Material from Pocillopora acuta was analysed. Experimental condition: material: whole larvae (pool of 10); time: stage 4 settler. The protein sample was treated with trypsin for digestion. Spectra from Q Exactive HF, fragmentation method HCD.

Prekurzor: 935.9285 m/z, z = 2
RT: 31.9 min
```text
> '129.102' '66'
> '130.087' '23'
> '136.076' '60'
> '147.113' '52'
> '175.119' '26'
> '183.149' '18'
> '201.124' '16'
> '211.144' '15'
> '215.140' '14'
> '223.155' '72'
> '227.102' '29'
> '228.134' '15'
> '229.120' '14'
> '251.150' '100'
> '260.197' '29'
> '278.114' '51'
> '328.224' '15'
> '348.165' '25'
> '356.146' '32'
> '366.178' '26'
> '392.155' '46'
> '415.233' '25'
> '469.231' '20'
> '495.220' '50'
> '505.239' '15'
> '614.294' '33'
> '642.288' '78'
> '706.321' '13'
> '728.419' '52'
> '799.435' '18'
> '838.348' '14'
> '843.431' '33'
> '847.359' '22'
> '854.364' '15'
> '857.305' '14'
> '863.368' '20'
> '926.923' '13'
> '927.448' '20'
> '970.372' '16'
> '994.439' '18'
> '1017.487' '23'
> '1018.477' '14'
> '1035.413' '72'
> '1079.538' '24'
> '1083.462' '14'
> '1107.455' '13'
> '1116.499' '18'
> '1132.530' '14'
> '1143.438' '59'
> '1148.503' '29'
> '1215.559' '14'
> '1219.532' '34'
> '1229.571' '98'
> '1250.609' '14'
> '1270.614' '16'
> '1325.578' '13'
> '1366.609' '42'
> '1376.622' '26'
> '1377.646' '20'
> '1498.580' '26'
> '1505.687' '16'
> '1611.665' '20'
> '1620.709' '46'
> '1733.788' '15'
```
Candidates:
  HLDEFPDC[+57.0215]EPEELIK (0.99)
Mods: carbamidomethylation on C8 | Molecular formula: C82H123N19O29S | Theoretical neutral mass: 1869.8455 Da | Error: -1.6 ppm | Explained intensity: 56% | Stretches of unproven order: C8-E9, P10-E12
Assigned peaks:
y1-H2O	129.102
y1-NH3	130.087
y1	147.113
internal-LD-CO	201.124
a2	223.155
internal-EP	227.102
internal-LD	229.120
b2	251.150
y2	260.197
b3-H2O	348.165
internal-EPE	356.146
b3	366.178
internal-PEEL	469.231
b4	495.220
a5	614.294
b5	642.288
y6	728.419
b7	854.364
parent-H2O++	926.923
y8	1017.487
y9	1132.530
b9	1143.438
y10	1229.571
b12	1498.580
y12	1505.687
b13	1611.665
y13	1620.709
y14	1733.788